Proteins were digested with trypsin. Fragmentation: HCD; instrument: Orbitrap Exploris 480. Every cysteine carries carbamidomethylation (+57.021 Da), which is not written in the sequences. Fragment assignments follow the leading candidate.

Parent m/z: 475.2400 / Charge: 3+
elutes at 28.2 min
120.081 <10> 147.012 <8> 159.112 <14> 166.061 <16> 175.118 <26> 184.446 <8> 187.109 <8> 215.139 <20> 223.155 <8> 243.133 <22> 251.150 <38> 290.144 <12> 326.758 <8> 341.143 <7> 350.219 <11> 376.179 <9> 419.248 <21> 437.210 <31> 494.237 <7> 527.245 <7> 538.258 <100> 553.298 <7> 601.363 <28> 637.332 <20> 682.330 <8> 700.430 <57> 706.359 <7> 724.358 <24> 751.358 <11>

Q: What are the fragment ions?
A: 175.118 is y1 +R | 290.144 is y2 +D | 437.210 is y3 +F | 538.258 is y4 +T | 637.332 is y5 +V | 724.358 is y6 +S | 243.133 is b2 +LE | 553.298 is b6-H2O | 682.330 is b7-H2O | 215.139 is a2 | 120.081 is immonium F

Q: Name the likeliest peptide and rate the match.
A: LEVATGESVTFDR
Conf.: confident